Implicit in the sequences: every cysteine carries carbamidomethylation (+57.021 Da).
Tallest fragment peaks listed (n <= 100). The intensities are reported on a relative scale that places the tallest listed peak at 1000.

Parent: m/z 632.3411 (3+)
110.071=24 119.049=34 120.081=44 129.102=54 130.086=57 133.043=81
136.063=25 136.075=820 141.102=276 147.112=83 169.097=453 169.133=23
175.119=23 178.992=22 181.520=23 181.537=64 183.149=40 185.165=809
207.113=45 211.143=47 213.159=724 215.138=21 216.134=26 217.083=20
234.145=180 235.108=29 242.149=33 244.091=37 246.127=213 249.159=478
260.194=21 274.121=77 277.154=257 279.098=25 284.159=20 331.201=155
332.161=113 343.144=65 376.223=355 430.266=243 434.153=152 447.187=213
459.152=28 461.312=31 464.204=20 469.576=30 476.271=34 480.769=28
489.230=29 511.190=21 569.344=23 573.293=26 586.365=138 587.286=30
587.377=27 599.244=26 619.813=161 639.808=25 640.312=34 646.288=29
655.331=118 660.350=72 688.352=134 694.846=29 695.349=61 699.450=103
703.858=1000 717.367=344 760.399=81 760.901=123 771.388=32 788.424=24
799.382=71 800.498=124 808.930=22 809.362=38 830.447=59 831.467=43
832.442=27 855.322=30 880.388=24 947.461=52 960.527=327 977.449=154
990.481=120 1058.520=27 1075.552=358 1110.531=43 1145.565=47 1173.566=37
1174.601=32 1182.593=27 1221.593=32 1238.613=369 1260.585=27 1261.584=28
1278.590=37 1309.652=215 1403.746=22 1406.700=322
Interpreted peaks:
  129.102 y1-H2O
  130.086 y1-NH3
  133.043 imm(C(cam))
  136.075 imm(Y)
  141.102 internal PA-CO
  147.112 y1
  169.097 internal PA
  183.149 internal LP-CO
  185.165 a2
  207.113 internal AY-CO
  211.143 internal LP
  213.159 b2
  215.138 internal TL
  216.134 y2-H2O
  234.145 y2
  235.108 internal AY
  249.159 internal LY-CO
  277.154 internal LY
  279.098 internal YN(+0.98)
  284.159 internal PVS
  332.161 internal PAY
  376.223 b3
  430.266 y4
  447.187 internal PAYN(+0.98)
  480.769 y8^2
  569.344 y5-NH3
  586.365 b5
  619.813 y10^2
  655.331 y11^2
  694.846 y12-H2O^2
  695.349 y12-NH3^2
  699.450 y6
  703.858 y12^2
  760.399 y13^2
  760.901 y13^2 iso1
  800.498 y7
  960.527 y8
  1058.520 y9-NH3
  1075.552 y9
  1221.593 y10-NH3
  1238.613 y10
  1309.652 b11
  1406.700 y12
Suggested sequence: VLYLPAYN(+0.98)CTLRPVSK
Assignment confidence: confident
Molecular formula: C87H139N21O24S | Theoretical neutral mass: 1894.0023 Da | Bonds covered: 13 of 15 | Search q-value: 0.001 | Taxon: Mus musculus | Precursor neutral mass: 1894.001 Da | Stretches of unproven order: V1-L2, P13-V14

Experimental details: This one is from Mus musculus. Digestion of the proteins employed trypsin. The instrument in this experiment was LTQ Orbitrap Elite; ions were fragmented by HCD.